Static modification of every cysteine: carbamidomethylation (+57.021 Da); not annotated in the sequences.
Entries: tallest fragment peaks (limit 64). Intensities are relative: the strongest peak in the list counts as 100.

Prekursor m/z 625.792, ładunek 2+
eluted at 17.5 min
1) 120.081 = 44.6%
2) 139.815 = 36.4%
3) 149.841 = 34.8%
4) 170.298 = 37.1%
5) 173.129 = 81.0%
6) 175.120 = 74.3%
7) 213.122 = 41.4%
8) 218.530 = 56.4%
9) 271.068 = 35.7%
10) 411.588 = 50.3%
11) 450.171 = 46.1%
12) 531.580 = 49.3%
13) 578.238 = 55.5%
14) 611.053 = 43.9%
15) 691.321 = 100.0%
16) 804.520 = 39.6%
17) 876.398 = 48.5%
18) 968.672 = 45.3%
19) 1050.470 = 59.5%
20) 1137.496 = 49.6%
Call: ISSSGQLQCDR
Assignment confidence: 99%
Modifications: only the fixed ones
Calculated monoisotopic mass: 1249.5721 Da
Share of listed intensity explained: 50%
Backbone bonds with an ion: 7 of 10
Protein match: LamG-like jellyroll fold domain-containing protein (PROFUN_02976, A0A2P6NX76)
Position in protein: 182-192
Peptide ends: one end was not made by the enzyme
Order not fixed by the main ion series: G5-Q6, C9-D10
Interpreted peaks:
ion	m/z
a2	173.129
y1	175.120
y3	450.171
y4	578.238
y5	691.321
y7	876.398
y9	1050.470
y10	1137.496

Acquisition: Protease: trypsin. MS/MS acquired on Q Exactive HF.